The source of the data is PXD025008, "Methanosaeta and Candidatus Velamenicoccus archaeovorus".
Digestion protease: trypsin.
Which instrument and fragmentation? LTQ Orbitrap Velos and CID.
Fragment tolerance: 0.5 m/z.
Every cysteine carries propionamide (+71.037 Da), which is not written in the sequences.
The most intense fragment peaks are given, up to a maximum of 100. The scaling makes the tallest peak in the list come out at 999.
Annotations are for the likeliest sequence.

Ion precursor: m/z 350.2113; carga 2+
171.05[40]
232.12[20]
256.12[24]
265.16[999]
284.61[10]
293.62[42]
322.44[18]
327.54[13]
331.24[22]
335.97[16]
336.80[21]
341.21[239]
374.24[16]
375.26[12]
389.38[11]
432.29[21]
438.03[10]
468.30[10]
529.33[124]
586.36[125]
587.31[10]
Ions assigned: y(2) (232.12) | y(3) (331.24) | y(4) (432.29) | y(5) (529.33) | y(5)++ (265.16) | y(6) (586.36) | y(6)++ (293.62) | b(2) (171.05) | b(5) (468.30) | y(5)-H2O++ (256.12) | y(6) isotope (587.31)
Best candidate: IGPTVGR [0.99]
PTMs: none
Calculated monoisotopic mass: 698.4075 Da
Mass error: +0.7 ppm
Matched intensity: 80%
Stretches of unproven order: G6-R7